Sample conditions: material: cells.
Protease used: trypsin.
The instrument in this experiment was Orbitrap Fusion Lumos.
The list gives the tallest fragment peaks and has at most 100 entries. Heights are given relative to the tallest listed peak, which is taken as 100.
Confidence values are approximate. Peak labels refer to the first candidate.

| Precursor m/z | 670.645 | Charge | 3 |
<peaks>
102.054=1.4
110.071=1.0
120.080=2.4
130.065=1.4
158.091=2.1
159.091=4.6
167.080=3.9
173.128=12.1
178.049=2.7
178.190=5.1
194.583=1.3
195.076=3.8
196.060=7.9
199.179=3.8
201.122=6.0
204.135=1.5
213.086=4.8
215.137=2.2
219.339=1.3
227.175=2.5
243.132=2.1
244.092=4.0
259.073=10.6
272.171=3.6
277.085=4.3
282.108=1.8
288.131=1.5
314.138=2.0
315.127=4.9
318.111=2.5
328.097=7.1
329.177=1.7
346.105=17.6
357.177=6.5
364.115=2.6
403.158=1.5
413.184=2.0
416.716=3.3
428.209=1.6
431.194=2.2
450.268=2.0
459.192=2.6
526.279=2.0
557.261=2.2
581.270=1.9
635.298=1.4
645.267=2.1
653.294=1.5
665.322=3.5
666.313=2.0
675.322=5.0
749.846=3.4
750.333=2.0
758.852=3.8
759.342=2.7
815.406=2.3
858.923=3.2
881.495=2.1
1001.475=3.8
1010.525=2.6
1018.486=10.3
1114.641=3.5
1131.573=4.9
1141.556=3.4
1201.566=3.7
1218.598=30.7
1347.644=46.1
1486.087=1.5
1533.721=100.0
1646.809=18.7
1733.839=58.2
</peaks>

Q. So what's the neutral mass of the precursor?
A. Applying (m/z − 1.00728) × 3 yields 2008.913 Da.

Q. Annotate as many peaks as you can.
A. 272.171 -> y2; 416.716 -> y6++; 1018.486 -> y8; 1131.573 -> y9; 1218.598 -> y10; 1347.644 -> y11; 1533.721 -> y12; 1646.809 -> y13; 1733.839 -> y14; 277.085 -> b2; 364.115 -> b3; 158.091 -> y1-NH3; 1201.566 -> y10-NH3; 665.322 -> y11-H2O++; 758.852 -> y12-NH3++; 213.086 -> b2-CH4SO; 259.073 -> b2-H2O; 346.105 -> b3-H2O; 459.192 -> b4-H2O; 645.267 -> b5-H2O; 102.054 -> a1; 173.128 -> int. SL-CO; 201.122 -> int. SL; 403.158 -> int. WES; 159.091 -> imm. W

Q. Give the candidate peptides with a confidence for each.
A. EM(ox)SLWESLGESWMRPR - 0.99

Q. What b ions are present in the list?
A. b2 and b3.